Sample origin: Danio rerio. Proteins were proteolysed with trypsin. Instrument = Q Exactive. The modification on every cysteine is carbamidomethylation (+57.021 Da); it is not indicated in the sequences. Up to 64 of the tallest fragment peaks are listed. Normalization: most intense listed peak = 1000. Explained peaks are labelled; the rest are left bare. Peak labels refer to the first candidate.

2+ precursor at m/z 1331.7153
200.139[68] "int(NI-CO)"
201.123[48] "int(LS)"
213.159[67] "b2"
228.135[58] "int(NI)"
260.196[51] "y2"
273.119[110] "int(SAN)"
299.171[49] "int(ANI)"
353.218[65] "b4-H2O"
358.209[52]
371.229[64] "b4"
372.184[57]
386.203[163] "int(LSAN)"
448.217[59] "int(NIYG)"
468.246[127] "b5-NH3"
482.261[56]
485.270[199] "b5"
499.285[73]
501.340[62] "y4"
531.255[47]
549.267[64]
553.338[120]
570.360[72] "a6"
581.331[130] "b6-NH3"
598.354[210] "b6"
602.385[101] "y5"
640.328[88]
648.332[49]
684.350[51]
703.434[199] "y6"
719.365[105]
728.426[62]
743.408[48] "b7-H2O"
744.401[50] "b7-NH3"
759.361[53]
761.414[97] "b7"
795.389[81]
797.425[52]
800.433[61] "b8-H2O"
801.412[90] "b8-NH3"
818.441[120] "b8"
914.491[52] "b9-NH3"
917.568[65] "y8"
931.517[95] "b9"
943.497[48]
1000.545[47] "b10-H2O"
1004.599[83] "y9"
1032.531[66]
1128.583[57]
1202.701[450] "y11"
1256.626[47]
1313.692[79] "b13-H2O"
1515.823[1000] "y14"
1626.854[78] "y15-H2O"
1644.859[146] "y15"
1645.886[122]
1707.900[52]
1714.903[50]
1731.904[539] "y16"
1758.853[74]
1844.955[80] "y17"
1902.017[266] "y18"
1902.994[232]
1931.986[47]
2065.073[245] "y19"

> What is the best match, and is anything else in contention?
1. VLSANIYGISEPSEPTSTITTLQLK 99%

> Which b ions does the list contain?
b2, b4, b5, b6, b7, b8 and b9.